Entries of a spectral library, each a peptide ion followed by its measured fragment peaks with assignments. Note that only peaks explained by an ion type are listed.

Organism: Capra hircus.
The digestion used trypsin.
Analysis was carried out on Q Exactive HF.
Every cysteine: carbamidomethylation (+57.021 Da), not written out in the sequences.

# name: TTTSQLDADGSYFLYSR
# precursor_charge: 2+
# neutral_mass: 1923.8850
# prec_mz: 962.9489
m/e  I(rel)  Annotation
136.075  85  immonium Y
171.076  65  int(TS-H2O)
175.119  167  y1
185.092  229  b2-H2O
189.087  49  int(TS)
203.102  200  b2
216.098  208  int(SQ)
242.150  48  int(QL)
245.125  41  y2-NH3
262.151  186  y2
286.139  281  b3-H2O
299.134  101  int(TSQ-H2O)
317.145  145  int(TSQ)
329.181  59  int(SQL)
373.171  155  b4-H2O
425.213  302  y3
430.230  62  int(TSQL)
444.206  37  int(SQLD)
501.230  91  b5-H2O
519.241  90  b5
538.298  174  y4
545.256  58  y9-H2O++
604.327  13  a6
614.315  62  b6-H2O
632.323  60  b6
685.365  172  y5
729.343  18  b7-H2O
848.426  127  y6
935.460  83  y7
992.482  662  y8
1107.510  460  y9
1178.545  486  y10
1275.562  66  y11-H2O
1276.568  72  y11-H2O isotope
1293.573  999  y11
1388.649  64  y12-H2O
1406.656  624  y12
1517.697  73  y13-NH3
1534.718  167  y13
1621.748  163  y14
1722.792  73  y15
//
Match confidence: very strong, 99%

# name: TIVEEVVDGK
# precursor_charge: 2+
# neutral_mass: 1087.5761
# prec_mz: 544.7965
m/e  I(rel)  Annotation
84.081  226  immonium K-NH3
86.097  999  immonium L/I
129.102  325  y1-H2O
147.113  151  y1
187.144  743  a2
201.123  110  int(VE-CO)
204.134  117  y2
215.139  262  b2
229.118  91  int(VE)
319.161  74  y3
358.160  75  int(VEE)
418.231  43  y4
457.229  34  int(VEEV)
517.298  31  y5
646.339  38  y6
757.374  11  y7-H2O
775.383  68  y7
874.449  137  y8
//
Match confidence: very strong, 99%

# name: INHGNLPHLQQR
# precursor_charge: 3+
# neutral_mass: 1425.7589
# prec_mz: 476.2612
m/e  I(rel)  Annotation
101.071  188  immonium Q
110.072  999  immonium H
175.119  326  y1
200.139  135  a2
211.108  121  b2-NH3
228.134  154  b2
285.156  28  int(GNL)
303.177  79  y2
389.719  296  y6++
400.551  443  y10+++
422.214  108  b4
431.236  185  y3
531.793  124  y9++
536.257  64  b5
544.320  371  y4
600.324  174  y10++
632.313  62  b6-NH3
649.341  35  b6
681.379  159  y5
778.431  287  y6
1005.561  17  y8
1062.576  78  y9
//
Match confidence: very strong, 99%

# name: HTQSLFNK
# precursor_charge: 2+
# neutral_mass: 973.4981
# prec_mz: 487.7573
m/e  I(rel)  Annotation
84.081  277  immonium K-NH3
87.056  96  immonium N
110.072  999  immonium H
120.081  269  immonium F
129.102  594  y1-H2O
147.113  217  y1
221.103  32  b2-H2O
230.113  22  int(TQ)
239.113  215  b2
243.145  26  y2-H2O
244.129  86  y2-NH3
261.156  159  y2
299.135  23  int(TQS-H2O)
317.145  10  int(TQS)
367.172  12  b3
391.197  12  y3-NH3
408.223  49  y3
436.194  42  b4-H2O
454.204  59  b4
478.751  223  precursor-H2O++
539.293  28  a5
549.276  97  b5-H2O
567.287  65  b5
608.339  35  y5
686.360  26  a6
696.347  54  b6-H2O
714.355  42  b6
719.376  19  y6-NH3
736.396  26  y6
810.384  26  b7-H2O
811.375  35  b7-NH3
837.446  55  y7
//
Match confidence: very strong, 99%